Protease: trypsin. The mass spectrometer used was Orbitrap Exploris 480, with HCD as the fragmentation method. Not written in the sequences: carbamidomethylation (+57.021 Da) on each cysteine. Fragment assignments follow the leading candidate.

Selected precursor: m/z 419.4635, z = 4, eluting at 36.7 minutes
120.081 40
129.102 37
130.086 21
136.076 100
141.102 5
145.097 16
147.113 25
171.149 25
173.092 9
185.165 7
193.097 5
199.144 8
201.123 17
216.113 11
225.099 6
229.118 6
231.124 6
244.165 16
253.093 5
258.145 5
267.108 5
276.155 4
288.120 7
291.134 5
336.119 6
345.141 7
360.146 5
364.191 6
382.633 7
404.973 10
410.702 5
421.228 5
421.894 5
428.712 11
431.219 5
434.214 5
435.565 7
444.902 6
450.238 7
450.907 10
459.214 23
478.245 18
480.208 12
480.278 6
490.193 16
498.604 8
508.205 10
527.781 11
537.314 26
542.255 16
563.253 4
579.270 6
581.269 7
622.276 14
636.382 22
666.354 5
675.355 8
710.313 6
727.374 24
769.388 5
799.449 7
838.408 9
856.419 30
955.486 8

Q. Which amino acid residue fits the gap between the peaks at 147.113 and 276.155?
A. Here the gap is 129.042, a match for glutamate (E) with its residue mass of 129.043.

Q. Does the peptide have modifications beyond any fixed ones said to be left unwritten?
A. No, none to report.

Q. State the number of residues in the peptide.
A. It contains 15 residues.

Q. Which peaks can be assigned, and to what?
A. 147.113 y1; 276.155 y2; 542.255 y4; 727.374 y6; 364.191 y6++; 856.419 y7; 428.712 y7++; 955.486 y8; 478.245 y8++; 527.781 y9++; 173.092 b2; 288.120 b3; 345.141 b4; 508.205 b5; 129.102 y1-H2O; 130.086 y1-NH3; 258.145 y2-H2O; 838.408 y7-H2O; 490.193 b5-H2O; 145.097 a2; 480.208 a5; 171.149 int(VV-CO); 199.144 int(VV); 201.123 int(VE-CO); 229.118 int(VE); 267.108 int(HE); 336.119 int(DGY); 136.076 immonium Y

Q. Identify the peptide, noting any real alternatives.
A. TADGYIVVEGKHEEK
Assignment confidence: 99%

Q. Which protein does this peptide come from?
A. Protein lethal(2)essential for life-like (LOC113498138, A0A7E5VZU2), residues 89 to 103; it is shared, with other genes numbering 1.

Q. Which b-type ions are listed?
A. b2, b3, b4 and b5.

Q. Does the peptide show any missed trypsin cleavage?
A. 1 left uncut: after K11.

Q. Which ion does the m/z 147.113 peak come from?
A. Ion: y1. m/z: 147.113. Corresponds to the last residue (K), charge 1+.